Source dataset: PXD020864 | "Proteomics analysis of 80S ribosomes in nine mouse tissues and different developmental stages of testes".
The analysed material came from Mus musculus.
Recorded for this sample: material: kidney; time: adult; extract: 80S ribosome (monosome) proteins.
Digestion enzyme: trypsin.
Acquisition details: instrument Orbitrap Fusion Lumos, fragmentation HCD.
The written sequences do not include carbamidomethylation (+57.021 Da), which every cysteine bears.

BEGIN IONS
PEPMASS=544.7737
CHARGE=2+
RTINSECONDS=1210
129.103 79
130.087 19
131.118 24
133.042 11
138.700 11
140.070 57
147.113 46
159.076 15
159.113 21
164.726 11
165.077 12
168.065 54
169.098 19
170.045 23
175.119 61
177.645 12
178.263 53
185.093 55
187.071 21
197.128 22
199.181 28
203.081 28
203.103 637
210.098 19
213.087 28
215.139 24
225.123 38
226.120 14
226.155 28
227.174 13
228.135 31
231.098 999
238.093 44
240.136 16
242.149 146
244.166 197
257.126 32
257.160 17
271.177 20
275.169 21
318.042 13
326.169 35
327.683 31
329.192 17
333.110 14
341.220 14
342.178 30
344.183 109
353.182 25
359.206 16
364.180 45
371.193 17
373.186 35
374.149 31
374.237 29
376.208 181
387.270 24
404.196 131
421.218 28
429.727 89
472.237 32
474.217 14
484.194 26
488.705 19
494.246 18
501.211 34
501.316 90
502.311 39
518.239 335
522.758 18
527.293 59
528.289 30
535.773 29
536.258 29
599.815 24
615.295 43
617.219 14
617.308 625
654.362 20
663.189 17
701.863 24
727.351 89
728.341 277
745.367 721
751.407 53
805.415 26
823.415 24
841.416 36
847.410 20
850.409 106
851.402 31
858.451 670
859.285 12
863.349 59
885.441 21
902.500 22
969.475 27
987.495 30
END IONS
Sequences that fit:
1) TEIQVNCPK, 99%
Monoisotopic mass: 1087.5332 Da; Error: -0.3 ppm; Backbone bonds with an ion: 8 of 8; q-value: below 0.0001; Organism: Mus musculus
Peak annotations: {"y1": 147.11, "y2": 244.17, "y3": 404.20, "y4": 518.24, "y5": 617.31, "y6": 745.37, "y6^2": 373.19, "y7": 858.45, "y7^2": 429.73, "y8": 987.50, "y8^2": 494.25, "b2": 231.10, "b3": 344.18, "b4": 472.24, "y1-H2O": 129.10, "y1-NH3": 130.09, "y2-H2O": 226.16, "y4-NH3": 501.21, "y6-NH3": 728.34, "y7-NH3": 841.42, "y7-NH3^2": 421.22, "y8-H2O": 969.48, "b2-H2O": 213.09, "b3-H2O": 326.17, "a2": 203.10, "p-H2O^2": 535.77, "p-NH3^2": 536.26, "QV internal": 228.14, "IQ internal": 242.15, "IQV internal": 341.22, "QVN internal": 342.18, "EIQ-H2O internal": 353.18, "EIQ internal": 371.19, "VNC internal": 374.15, "C(cam) immonium": 133.04}